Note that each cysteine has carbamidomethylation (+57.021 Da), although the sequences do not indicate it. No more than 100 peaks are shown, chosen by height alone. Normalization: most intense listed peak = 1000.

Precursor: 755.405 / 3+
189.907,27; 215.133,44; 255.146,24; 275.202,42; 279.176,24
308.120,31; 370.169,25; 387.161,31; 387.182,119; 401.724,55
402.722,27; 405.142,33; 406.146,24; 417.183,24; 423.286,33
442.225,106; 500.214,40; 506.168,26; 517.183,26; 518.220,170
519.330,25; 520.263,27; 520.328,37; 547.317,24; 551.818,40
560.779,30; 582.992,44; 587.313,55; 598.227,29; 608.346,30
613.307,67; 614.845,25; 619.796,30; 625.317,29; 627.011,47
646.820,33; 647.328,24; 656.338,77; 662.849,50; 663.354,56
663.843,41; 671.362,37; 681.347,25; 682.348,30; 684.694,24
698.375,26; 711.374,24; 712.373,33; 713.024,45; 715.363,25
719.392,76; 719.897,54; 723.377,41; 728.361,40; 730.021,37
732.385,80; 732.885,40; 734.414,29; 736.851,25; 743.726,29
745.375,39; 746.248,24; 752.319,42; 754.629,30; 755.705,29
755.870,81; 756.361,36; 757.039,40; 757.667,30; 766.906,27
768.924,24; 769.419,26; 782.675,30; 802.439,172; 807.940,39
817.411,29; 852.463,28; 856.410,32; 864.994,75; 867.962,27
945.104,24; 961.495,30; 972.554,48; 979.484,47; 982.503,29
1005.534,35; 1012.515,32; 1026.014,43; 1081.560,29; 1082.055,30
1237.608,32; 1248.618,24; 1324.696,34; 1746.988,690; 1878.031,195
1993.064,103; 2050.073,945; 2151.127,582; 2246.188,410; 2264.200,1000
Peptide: LTGDMPLVLHGGTGIPADMIKK
Certainty: 99%
Next best: -
Modifications: none
Molecular formula: C100H170N26O29S2
Theoretical neutral mass: 2263.2068 Da
Matched intensity: 62%
Cleavages seen: 12 of 21
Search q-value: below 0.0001
Stretches of unproven order: P6-L7, H10-T13, G14-I15, P16-D18, M19-I20
Ions assigned:
- 2264.200: precursor
- 2050.073: y20
- 1746.988: y17
- 2151.127: y21
- 1878.031: y18
- 802.439: y7
- 518.220: b5
- 387.182: b4
- 1993.064: y19
- 656.338: PADMIK internal
- 719.392: y14²⁺
- 864.994: y17-H2O²⁺
- 663.354: y13²⁺ 13C
- 401.724: y7²⁺
- 587.313: b12-H2O²⁺
- 719.897: y14²⁺ 13C
- 662.849: y13²⁺
- 972.554: y9
- 275.202: y2
- 500.214: b5-H2O
- 728.361: b7
- 1324.696: y13
- 405.142: TGDM internal
- 646.820: b13²⁺
- 519.330: y4
- 768.924: y15²⁺

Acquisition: Proteins were proteolysed with trypsin.